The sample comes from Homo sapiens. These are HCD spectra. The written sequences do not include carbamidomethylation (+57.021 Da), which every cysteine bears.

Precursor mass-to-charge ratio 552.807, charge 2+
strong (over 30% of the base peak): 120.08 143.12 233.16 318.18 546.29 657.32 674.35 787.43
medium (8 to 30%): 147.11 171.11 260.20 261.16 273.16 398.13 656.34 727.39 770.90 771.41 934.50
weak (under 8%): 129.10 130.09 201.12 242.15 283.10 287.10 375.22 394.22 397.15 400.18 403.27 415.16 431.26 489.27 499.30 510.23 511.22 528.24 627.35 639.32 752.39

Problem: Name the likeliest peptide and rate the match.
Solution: GLFIQGNDLK - confident

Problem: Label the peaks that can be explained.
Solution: Imm-F (120.08); y1-H2O (129.10); y1-NH3 (130.09); a2 (143.12); y1 (147.11); b2 (171.11); int(LF-CO) (233.16); int(IQ) (242.15); y2 (260.20); int(LF) (261.16); int(GND) (287.10); b3 (318.18); y3 (375.22); y7++ (394.22); int(GNDL) (400.18); a4 (403.27); int(QGND) (415.16); b4 (431.26); y4 (489.27); y5 (546.29); y6-H2O (656.34); y6-NH3 (657.32); y6 (674.35); y7 (787.43); y8 (934.50)

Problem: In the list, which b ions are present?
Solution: b2, b3 and b4.

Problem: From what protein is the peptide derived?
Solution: Plasma membrane calcium-transporting ATPase 2 (ATP2B2, Q01814), residues 226 to 235.

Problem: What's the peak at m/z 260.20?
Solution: Assignment for m/z 260.20: y2, i.e. the last 2 residues (LK), charge 1+.

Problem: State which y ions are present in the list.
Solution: y1, y2, y3, y4, y5, y6, y7 and y8.